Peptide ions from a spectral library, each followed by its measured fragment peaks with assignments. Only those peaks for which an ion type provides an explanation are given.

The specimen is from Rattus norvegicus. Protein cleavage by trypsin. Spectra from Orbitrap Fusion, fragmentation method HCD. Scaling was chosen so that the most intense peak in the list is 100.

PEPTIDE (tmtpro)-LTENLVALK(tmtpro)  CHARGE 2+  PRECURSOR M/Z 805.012
200.139 | 3 [int NL-CO];
228.134 | 4 [int NL];
231.098 | 3 [int TE];
305.214 | 55 [intact tag];
327.203 | 3 [int NLV];
345.140 | 7 [int TEN];
357.176 | 2 [int ENL];
390.303 | 39 [a_1];
418.298 | 84 [b_1];
451.320 | 100 [y_1];
458.224 | 9 [int TENL];
481.322 | 2 [y_6++];
491.351 | 4 [a_2];
501.335 | 4 [b_2-H2O];
519.346 | 28 [b_2];
564.404 | 58 [y_2];
617.431 | 2 [y_3-H2O];
620.393 | 8 [a_3];
630.378 | 4 [b_3-H2O];
635.441 | 89 [y_3];
648.388 | 35 [b_3];
734.436 | 9 [a_4];
734.509 | 43 [y_4];
744.421 | 3 [b_4-H2O];
762.431 | 69 [b_4];
796.007 | 5 [precursor-H2O++];
796.501 | 8 [precursor-NH3++];
847.520 | 25 [a_5];
847.593 | 14 [y_5];
857.505 | 2 [b_5-H2O];
875.515 | 88 [b_5];
946.589 | 8 [a_6];
956.571 | 4 [b_6-H2O];
957.560 | 5 [b_6-NH3];
961.636 | 14 [y_6];
974.583 | 75 [b_6];
1027.611 | 2 [b_7-H2O];
1028.592 | 3 [b_7-NH3];
1045.620 | 54 [b_7];
1090.679 | 5 [y_7];
1130.712 | 2 [a_8];
1141.682 | 2 [b_8-NH3];
1158.704 | 16 [b_8];
1191.726 | 14 [y_8]
Confidence in the match: almost certain

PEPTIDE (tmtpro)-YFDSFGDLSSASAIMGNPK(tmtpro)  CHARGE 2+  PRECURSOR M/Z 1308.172
201.124 | 2 [int LS];
305.214 | 31 [intact tag];
440.283 | 13 [a_1];
451.320 | 23 [y_1];
468.277 | 26 [b_1];
530.363 | 3 [y_2-H2O];
548.372 | 100 [y_2];
587.352 | 4 [a_2];
615.346 | 8 [b_2];
662.415 | 5 [y_3];
719.437 | 16 [y_4];
730.372 | 27 [b_3];
817.405 | 9 [b_4];
850.476 | 11 [y_5];
963.563 | 5 [y_6];
964.565 | 5 [y_6 13C];
1021.490 | 4 [b_6];
1136.521 | 16 [b_7];
1249.602 | 3 [b_8]
Confidence in the match: almost certain

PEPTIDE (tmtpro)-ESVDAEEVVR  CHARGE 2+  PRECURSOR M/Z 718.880
158.093 | 11 [y_1-NH3];
175.119 | 72 [y_1];
257.161 | 11 [y_2-NH3];
274.187 | 8 [y_2];
305.215 | 48 [intact tag];
356.230 | 5 [y_3-NH3];
373.256 | 16 [y_3];
406.262 | 38 [a_1];
434.257 | 22 [b_1];
502.299 | 25 [y_4];
521.290 | 8 [b_2];
620.358 | 11 [b_3];
702.378 | 100 [y_6];
735.384 | 34 [b_4];
806.421 | 7 [b_5];
817.402 | 6 [y_7];
935.462 | 22 [b_6];
1003.503 | 20 [y_9];
1064.506 | 15 [b_7]
Confidence in the match: almost certain